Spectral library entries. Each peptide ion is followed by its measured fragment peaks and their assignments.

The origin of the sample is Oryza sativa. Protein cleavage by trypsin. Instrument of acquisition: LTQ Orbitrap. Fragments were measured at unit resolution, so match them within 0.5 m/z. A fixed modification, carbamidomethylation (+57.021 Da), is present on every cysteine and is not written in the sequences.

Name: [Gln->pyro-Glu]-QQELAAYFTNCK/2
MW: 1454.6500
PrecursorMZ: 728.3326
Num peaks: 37
360.52 10
369.18 11 b3
421.28 66 y3
482.18 41 b4
522.28 44 y4
553.37 63 b5
567.28 10
591.65 10
595.24 19
604.66 14
609.21 10
620.64 19
624.25 100 b6
669.36 71 y5
688.46 10
705.53 27
709.60 37
710.63 50
711.57 29
713.48 10
715.17 9
758.36 11
787.15 75 b7
832.42 88 y6
852.07 12
902.91 11
903.53 43 y7
921.19 11
934.16 40
953.82 10
974.40 34 y8
979.59 9
980.63 13
999.16 12
1035.47 38 b9
1068.78 9
1193.51 12
Confidence: high, 99%

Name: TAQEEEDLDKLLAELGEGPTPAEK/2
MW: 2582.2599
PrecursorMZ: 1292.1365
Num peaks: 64
444.40 25
485.06 20
681.45 28
685.37 22
699.49 57 y7
771.40 34
885.41 77 y9
898.51 26
916.74 20
955.08 29
998.47 68 y10
999.50 39 y10 iso1
1013.66 41
1031.48 34 b9
1109.71 24
1118.67 22
1120.49 27
1127.48 69 y11
1141.72 24
1185.01 43
1185.61 85
1196.21 22
1197.64 24
1198.61 91 y12
1199.51 61 y12 iso1
1220.60 19
1223.27 19
1224.62 71
1225.70 100
1226.65 31
1250.26 23
1254.53 43 b11-H2O
1270.56 44
1271.25 19
1271.91 34
1272.57 43 b11
1273.54 33 b11 iso1
1274.51 67
1339.69 19
1357.47 21
1385.55 50 b12
1386.65 30 b12 iso1
1424.66 51 y14
1425.83 30 y14 iso1
1452.79 27
1453.91 30
1455.16 28
1456.64 37 b13
1457.48 19 b13 iso1
1552.74 95 y15
1553.80 65 y15 iso1
1585.64 35 b14
1667.96 41 y16
1698.03 20
1698.78 53 b15
1699.81 39 b15 iso1
1780.77 40 y17
1781.93 37 y17 iso1
1814.22 19
1821.01 19
1884.80 48 b17
1885.83 46 b17 iso1
1909.08 23
1909.94 21
Confidence: high, 99%